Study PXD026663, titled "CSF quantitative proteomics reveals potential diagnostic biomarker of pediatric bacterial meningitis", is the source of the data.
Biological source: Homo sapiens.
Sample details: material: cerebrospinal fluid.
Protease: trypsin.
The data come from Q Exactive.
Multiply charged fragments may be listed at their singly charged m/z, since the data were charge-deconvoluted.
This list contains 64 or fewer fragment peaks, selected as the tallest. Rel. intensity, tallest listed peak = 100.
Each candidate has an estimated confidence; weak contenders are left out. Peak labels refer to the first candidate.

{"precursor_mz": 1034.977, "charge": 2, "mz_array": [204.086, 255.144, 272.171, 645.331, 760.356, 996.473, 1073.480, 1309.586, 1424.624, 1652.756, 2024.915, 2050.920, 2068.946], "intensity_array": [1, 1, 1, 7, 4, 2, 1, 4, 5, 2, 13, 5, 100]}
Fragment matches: {"272.17": "y2 +PR", "645.33": "y6", "760.36": "y7 +D", "1073.48": "y10 +PTD", "1652.76": "y15", "996.47": "b9", "1309.59": "b12 +PTD", "1424.62": "b13 +D", "255.14": "y2-NH3", "2068.95": "precursor"}
Best hit: TVSEALLMEPTDDGNTTPR with a sodium ion in place of a proton (+21.982 Da); the site is not settled - 40%
Neutral mass: 2067.939 Da